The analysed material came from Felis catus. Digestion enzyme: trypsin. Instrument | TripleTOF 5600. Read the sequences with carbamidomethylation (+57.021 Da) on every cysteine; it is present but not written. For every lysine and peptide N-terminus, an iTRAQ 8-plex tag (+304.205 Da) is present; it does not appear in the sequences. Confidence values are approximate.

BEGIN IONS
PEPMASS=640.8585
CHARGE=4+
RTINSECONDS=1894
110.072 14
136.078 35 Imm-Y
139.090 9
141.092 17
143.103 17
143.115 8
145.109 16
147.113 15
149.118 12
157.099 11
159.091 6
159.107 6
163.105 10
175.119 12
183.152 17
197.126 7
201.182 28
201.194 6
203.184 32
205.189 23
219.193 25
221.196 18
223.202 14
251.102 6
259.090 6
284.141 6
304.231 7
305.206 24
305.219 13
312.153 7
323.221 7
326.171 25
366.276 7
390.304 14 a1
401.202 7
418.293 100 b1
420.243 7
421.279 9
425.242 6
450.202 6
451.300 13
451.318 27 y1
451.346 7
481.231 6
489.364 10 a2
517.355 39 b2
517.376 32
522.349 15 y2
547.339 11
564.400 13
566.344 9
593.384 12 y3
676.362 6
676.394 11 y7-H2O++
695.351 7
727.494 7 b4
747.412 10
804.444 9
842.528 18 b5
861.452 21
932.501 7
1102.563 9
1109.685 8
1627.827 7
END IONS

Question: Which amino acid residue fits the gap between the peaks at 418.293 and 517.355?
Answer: Observed 99.062, residue mass 99.068, matched to valine (V).

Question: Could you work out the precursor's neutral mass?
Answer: The m/z less the proton mass (1.00728), all multiplied by 4, is 2559.405 Da.

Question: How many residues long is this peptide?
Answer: 15 residues long.

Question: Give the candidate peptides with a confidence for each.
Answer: LVPLDYGEDDKNAAK
Est. probability: 99%